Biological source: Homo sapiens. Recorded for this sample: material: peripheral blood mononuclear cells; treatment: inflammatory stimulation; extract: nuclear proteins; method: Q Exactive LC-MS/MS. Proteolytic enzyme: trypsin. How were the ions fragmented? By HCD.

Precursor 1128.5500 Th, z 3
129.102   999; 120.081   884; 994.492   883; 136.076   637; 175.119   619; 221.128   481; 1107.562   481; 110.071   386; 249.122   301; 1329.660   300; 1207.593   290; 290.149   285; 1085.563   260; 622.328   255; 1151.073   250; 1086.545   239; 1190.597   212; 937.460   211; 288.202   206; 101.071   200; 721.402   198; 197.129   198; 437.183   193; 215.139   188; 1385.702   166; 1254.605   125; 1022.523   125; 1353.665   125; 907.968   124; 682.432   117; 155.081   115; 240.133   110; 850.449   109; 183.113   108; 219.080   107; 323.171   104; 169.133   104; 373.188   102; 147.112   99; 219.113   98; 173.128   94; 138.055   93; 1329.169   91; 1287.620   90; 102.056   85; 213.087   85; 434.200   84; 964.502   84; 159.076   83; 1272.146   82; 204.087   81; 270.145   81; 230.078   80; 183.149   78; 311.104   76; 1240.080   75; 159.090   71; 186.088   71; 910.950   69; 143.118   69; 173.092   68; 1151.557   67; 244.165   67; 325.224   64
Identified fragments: 175.12 y1, 288.20 y2, 622.33 y5, 721.40 y6, 850.45 y7, 937.46 y8, 994.49 y9, 1107.56 y10, 1254.61 y11, 249.12 b2, 434.20 b4, 1353.67 y12-CH4SO, 221.13 a2, 169.13 int(PV-CO), 186.09 int(GQ), 197.13 int(PV), 311.10 int(YM[Oxidation]), 325.22 int(KPV), 101.07 imm(Q), 102.06 imm(E), 120.08 imm(F), 136.08 imm(Y)
Shortlist:
  TFGQKPVKFQLEDDGEFYM[Oxidation]IGSEVGNYLR: highly likely, 90%
Organism: Homo sapiens | Order taken from the database: T1-F2, G3-Q4, K5-Y18, G25-Y27